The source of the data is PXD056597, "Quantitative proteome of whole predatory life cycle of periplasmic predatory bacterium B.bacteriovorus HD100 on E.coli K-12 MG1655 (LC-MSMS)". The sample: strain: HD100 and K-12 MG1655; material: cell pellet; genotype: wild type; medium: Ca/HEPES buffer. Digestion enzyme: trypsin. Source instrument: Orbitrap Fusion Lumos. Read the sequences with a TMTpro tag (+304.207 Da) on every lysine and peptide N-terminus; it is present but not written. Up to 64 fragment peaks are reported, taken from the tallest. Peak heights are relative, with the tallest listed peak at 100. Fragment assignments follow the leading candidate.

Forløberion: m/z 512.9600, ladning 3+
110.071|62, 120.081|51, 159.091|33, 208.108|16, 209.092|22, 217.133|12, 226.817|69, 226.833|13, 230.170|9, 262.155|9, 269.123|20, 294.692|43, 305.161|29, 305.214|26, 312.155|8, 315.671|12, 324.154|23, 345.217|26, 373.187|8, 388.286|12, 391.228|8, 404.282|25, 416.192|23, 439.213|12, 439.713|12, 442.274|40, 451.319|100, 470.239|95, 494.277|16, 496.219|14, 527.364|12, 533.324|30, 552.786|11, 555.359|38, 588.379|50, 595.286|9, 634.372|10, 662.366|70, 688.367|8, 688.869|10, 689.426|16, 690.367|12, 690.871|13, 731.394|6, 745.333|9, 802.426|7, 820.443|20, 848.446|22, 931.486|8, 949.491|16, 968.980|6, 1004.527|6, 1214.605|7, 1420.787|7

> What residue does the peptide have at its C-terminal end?
Lysine, written K.

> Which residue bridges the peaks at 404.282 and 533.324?
The peaks are 129.042 apart, matching glutamate (E) with residue mass 129.043.

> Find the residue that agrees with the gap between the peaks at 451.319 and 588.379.
Observed difference: 137.060. Matching residue: histidine (H). Residue mass: 137.059.

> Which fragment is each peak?
451.319 y1, 662.366 b3, 110.071 immonium H, 588.379 y2, 294.692 y2 2+, 159.091 immonium W, 533.324 b2, 345.217 y3 2+, 305.214 tag ion, 404.282 b1, 848.446 b4, 689.426 y3, 949.491 b5, 634.372 a3, 931.486 b5-H2O

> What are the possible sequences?
VEEWTHK
Estimated probability: 99%